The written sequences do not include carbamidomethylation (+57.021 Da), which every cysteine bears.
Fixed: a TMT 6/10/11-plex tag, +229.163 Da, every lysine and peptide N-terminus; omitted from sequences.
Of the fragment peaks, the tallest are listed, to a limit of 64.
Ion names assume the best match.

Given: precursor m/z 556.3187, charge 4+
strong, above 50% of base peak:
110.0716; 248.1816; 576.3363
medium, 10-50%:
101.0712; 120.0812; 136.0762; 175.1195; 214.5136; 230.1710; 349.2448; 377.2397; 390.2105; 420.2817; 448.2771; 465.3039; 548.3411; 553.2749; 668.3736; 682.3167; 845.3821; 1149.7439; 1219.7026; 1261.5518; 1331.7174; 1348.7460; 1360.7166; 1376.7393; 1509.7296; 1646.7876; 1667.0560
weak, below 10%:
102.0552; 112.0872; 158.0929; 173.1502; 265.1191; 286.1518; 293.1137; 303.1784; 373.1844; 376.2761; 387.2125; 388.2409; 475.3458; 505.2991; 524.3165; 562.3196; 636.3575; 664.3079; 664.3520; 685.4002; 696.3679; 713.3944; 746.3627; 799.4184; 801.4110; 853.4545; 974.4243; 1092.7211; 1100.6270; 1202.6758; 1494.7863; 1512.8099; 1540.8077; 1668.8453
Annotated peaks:
  101.0712 immonium Q
  120.0812 immonium F
  136.0762 immonium Y
  230.1710 intact tag
  349.2448 a1
  376.2761 y1
  377.2397 b1
  475.3458 y2
  505.2991 b2
  562.3196 b3
  1092.7211 y5
  1149.7439 y6
Best match: FQGPDNGQGPKYVK (90%)
Modifications: only the fixed ones
Elemental formula: C93[13C]12H163N22[15N]3O27
Calculated mass: 2221.2464 Da
Mass error: -0.3 ppm
Cleavages seen: 7 of 13
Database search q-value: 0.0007
Neutral mass: 2221.246 Da

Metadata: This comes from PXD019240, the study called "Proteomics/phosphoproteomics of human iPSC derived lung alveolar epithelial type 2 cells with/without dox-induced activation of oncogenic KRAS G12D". This one is from Homo sapiens. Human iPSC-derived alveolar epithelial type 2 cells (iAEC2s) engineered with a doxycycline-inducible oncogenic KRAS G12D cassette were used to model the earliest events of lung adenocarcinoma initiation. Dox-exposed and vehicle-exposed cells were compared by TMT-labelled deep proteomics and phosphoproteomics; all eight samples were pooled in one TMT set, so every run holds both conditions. The sample: strain: iPSC line with NKX2-1 GFP and SFTPC tdTomato reporters; material: iPSC-derived alveolar epithelial type 2 cells; genotype: doxycycline-inducible KRAS G12D in AAVS1; extract: whole proteome; tmt mix: doxycycline vs vehicle. Proteolysis was carried out with trypsin. What were the spectra measured on? Q Exactive HF-X. Fragments with a clear isotope pattern were recalculated as singly charged ions.